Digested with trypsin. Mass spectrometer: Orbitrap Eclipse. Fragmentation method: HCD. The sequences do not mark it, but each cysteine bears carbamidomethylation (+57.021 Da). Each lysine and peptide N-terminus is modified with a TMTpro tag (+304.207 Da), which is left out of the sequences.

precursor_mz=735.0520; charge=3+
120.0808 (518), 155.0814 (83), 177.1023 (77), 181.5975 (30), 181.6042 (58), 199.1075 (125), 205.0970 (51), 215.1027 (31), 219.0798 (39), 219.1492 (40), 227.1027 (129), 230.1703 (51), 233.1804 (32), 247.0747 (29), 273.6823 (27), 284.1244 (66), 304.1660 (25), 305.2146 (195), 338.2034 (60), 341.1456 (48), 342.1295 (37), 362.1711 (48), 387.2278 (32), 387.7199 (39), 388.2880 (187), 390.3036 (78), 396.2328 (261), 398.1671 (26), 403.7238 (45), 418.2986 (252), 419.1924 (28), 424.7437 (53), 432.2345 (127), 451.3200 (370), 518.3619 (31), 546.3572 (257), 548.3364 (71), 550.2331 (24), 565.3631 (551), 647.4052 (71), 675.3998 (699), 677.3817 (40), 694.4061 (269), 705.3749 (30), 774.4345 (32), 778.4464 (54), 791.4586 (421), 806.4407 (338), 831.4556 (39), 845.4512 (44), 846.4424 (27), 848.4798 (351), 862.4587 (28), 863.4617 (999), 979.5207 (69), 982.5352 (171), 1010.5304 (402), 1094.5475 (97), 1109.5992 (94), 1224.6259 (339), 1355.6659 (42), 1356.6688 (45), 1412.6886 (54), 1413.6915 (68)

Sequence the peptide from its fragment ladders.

Precursor m/z = 735.0520, charge = 3+, neutral mass = 2202.134 Da.

The y-ion series, read from the C-terminus, with a start of 19.018 (water plus a proton):
y1 451.3200: +432.3022 = K(+304.21)
y2 565.3631: +114.0431 = N
y3 694.4061: +129.0430 = E
y4 791.4586: +97.0525 = P
y5 848.4798: +57.0212 = G
y6 979.5207: +131.0409 = M
y7 1094.5475: +115.0268 = D
What is left from the last y ion to MH+: 1108.59 = residues not identified by this step

b ladder as read from the N-terminus, with a proton (1.007) as the base:
b1 418.2986: +417.2913 = L/I with the terminal +304.21
b2 546.3572: +128.0586 = Q
b3 675.3998: +129.0426 = E
b4 806.4407: +131.0409 = M
b5 863.4617: +57.0210 = G
b6 1010.5304: +147.0687 = F
b7 1109.5992: +99.0688 = V
b8 1224.6259: +115.0267 = D
b9 1355.6659: +131.0400 = M
b10 1412.6886: +57.0227 = G

It matches LQEMGFVDMGPENK, which is 2202.131 Da by calculation. The ladders do not distinguish L from I.

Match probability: 0.99
Assigned peaks: 451.3200 is y1 +K, 565.3631 is y2 +N, 694.4061 is y3 +E, 791.4586 is y4 +P, 396.2328 is y4^2+, 848.4798 is y5 +G, 424.7437 is y5^2+, 979.5207 is y6 +M, 1094.5475 is y7 +D, 418.2986 is b1 +L, 546.3572 is b2 +Q, 675.3998 is b3 +E, 806.4407 is b4 +M, 863.4617 is b5 +G, 1010.5304 is b6 +F, 1109.5992 is b7 +V, 1224.6259 is b8 +D, 1355.6659 is b9 +M, 1412.6886 is b10 +G, 548.3364 is y2-17, 677.3817 is y3-17, 774.4345 is y4-17, 387.2278 is y4-18^2+, 387.7199 is y4-17^2+, 831.4556 is y5-17, 845.4512 is b5-18, 846.4424 is b5-17, 390.3036 is a1, 518.3619 is a2, 647.4052 is a3, 778.4464 is a4, 982.5352 is a6, 155.0814 is internal GP, 177.1023 is internal GF-28, 199.1075 is internal PE-28, 205.0970 is internal GF, 215.1027 is internal VD, 219.0798 is internal DM-28, 227.1027 is internal PE, 247.0747 is internal DM, 284.1244 is internal GPE, 304.1660 is internal GFV, 341.1456 is internal PEN, 362.1711 is internal FVD, 398.1671 is internal GPEN, 419.1924 is internal GFVD, 120.0808 is Imm-F, 305.2146 is tag ion, 1356.6688 is b9 isotope, 1413.6915 is b10 isotope